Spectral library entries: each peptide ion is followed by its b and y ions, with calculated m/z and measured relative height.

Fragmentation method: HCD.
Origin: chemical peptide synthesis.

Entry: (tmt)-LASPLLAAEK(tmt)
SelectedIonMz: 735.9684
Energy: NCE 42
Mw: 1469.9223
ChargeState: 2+
peakList:
  343.254: 100  # b1
  376.276: 60  # y1
  414.291: 85  # b2
  437.284: 2  # y6^2+
  501.323: 64  # b3
  505.318: 26  # y2
  576.355: 30  # y3
  598.376: 3  # b4
  647.393: 30  # y4
  711.460: 27  # b5
  760.477: 15  # y5
  824.544: 16  # b6
  873.561: 3  # y6
  895.581: 11  # b7
  966.619: 5  # b8
  970.613: 18  # y7
  1057.646: 7  # y8
  1095.661: 3  # b9
  1128.683: 7  # y9

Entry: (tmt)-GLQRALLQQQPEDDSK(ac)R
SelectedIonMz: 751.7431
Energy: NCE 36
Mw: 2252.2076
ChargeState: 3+
peakList:
  175.119: 37  # y1
  287.192: 9  # b1
  342.721: 10  # b4^2+
  400.276: 14  # b2
  432.257: 100  # y3
  434.782: 11  # b6^2+
  444.707: 11  # y7^2+
  491.324: 11  # b7^2+
  528.334: 6  # b3
  547.283: 54  # y4
  555.353: 20  # b8^2+
  619.383: 41  # b9^2+
  662.310: 19  # y5
  683.412: 57  # b10^2+
  731.938: 7  # b11^2+
  791.353: 14  # y6
  853.973: 24  # b13^2+
  888.406: 90  # y7
  911.486: 30  # b14^2+
  955.003: 14  # b15^2+
  981.641: 9  # b7
  1040.055: 10  # b16^2+
  1237.758: 8  # b9

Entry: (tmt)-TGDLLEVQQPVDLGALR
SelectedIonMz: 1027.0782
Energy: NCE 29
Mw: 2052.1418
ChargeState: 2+
peakList:
  175.119: 18  # y1
  288.203: 3  # y2
  331.218: 13  # b1
  359.240: 2  # y3
  388.239: 4  # b2
  416.262: 8  # y4
  503.266: 81  # b3
  529.346: 100  # y5
  616.350: 23  # b4
  644.373: 7  # y6
  729.434: 26  # b5
  743.441: 1  # y7
  840.494: 34  # y8
  858.477: 44  # b6
  957.545: 28  # b7
  968.552: 11  # y9
  1085.604: 24  # b8
  1096.611: 20  # y10
  1195.679: 26  # y11
  1213.663: 36  # b9
  1310.715: 2  # b10
  1324.722: 18  # y12
  1409.784: 4  # b11
  1437.806: 14  # y13
  1524.811: 27  # b12
  1550.890: 33  # y14
  1637.895: 3  # b13
  1665.917: 2  # y15
  1722.938: 7  # y16
  1765.953: 1  # b15
  1879.037: 4  # b16

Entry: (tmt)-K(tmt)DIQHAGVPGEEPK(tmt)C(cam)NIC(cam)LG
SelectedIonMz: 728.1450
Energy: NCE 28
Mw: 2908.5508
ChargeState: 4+
peakList:
  189.123: 10  # y2
  349.154: 22  # y3
  351.731: 1  # b2^2+
  403.577: 5  # b7^3+
  436.599: 12  # b8^3+
  462.238: 2  # y4
  472.302: 1  # b4^2+
  487.957: 3  # b10^3+
  530.972: 11  # b11^3+
  540.832: 7  # b5^2+
  573.986: 40  # b12^3+
  576.351: 8  # b6^2+
  595.815: 10  # y8^2+
  604.861: 15  # b7^2+
  606.337: 4  # b13^3+
  654.395: 100  # b8^2+
  702.455: 1  # b2
  725.423: 28  # b14^3+
  731.433: 3  # b10^2+
  778.766: 8  # b15^3+
  795.954: 12  # b11^2+
  801.895: 4  # y12^2+
  816.781: 26  # b16^3+
  854.475: 48  # b17^3+
  860.475: 33  # b12^2+
  907.819: 16  # b18^3+
  1190.622: 5  # y8
  1307.784: 2  # b8

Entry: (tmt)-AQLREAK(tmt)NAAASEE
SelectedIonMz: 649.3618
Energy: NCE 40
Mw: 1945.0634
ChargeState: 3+
peakList:
  148.060: 84  # y1
  277.103: 16  # y2
  301.207: 54  # b1
  349.729: 35  # b4^2+
  364.135: 18  # y3
  414.250: 20  # b5^2+
  429.266: 100  # b2
  449.769: 4  # b6^2+
  542.350: 42  # b3
  685.419: 42  # b8^2+
  720.938: 54  # b9^2+
  756.457: 81  # b10^2+
  759.410: 12  # y12^2+
  791.975: 39  # b11^2+
  823.439: 17  # y13^2+
  827.494: 25  # b5
  835.491: 17  # b12^2+
  898.531: 17  # b6
  1119.584: 6  # y9

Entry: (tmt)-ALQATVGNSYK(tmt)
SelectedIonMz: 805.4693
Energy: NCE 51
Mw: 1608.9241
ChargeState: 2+
peakList:
  301.207: 100  # b1
  376.276: 14  # y1
  414.291: 44  # b2
  539.339: 5  # y2
  542.350: 42  # b3
  613.387: 14  # b4
  626.371: 2  # y3
  714.435: 5  # b5
  797.435: 2  # y5

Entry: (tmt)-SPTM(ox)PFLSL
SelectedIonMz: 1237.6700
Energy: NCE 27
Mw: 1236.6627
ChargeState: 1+
peakList:
  317.202: 30  # b1
  332.218: 2  # y3
  515.303: 20  # b3
  576.339: 27  # y5
  662.338: 100  # b4
  723.375: 4  # y6
  906.459: 31  # b6
  921.475: 48  # y8
  1019.543: 66  # b7
  1106.575: 36  # b8

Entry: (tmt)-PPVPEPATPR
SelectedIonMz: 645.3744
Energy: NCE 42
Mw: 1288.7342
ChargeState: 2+
peakList:
  175.119: 21  # y1
  272.172: 30  # y2
  327.223: 9  # b1
  373.219: 6  # y3
  424.276: 5  # b2
  523.344: 61  # b3
  541.309: 100  # y5
  620.397: 1  # b4
  670.352: 1  # y6
  749.440: 50  # b5
  767.405: 33  # y7
  846.492: 2  # b6
  866.473: 3  # y8
  917.529: 9  # b7
  963.526: 36  # y9
  1018.577: 4  # b8

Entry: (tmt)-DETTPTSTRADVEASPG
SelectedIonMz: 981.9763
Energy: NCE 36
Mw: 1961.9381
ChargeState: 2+
peakList:
  173.092: 85  # y2
  260.124: 16  # y3
  345.197: 81  # b1
  474.240: 50  # b2
  575.287: 43  # b3
  609.812: 15  # b9^2+
  676.335: 69  # b4
  702.844: 100  # b11^2+
  752.378: 15  # b12^2+
  816.899: 60  # b13^2+
  852.418: 37  # b14^2+
  874.436: 22  # b6
  895.934: 58  # b15^2+
  961.468: 10  # b7
  1002.485: 6  # y10
  1089.517: 9  # y11
  1287.618: 41  # y13
  1388.665: 17  # y14
  1489.713: 15  # y15
  1618.755: 18  # y16

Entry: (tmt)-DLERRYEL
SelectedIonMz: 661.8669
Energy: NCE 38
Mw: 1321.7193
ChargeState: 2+
peakList:
  132.102: 5  # y1
  345.197: 76  # b1
  368.709: 19  # y5^2+
  372.216: 6  # b4^2+
  433.230: 29  # y6^2+
  450.267: 21  # b5^2+
  458.281: 17  # b2
  489.772: 90  # y7^2+
  531.798: 12  # b6^2+
  580.309: 25  # y4
  587.324: 64  # b3
  596.320: 100  # b7^2+
  736.410: 31  # y5
  743.425: 7  # b4
  865.453: 19  # y6
  978.537: 22  # y7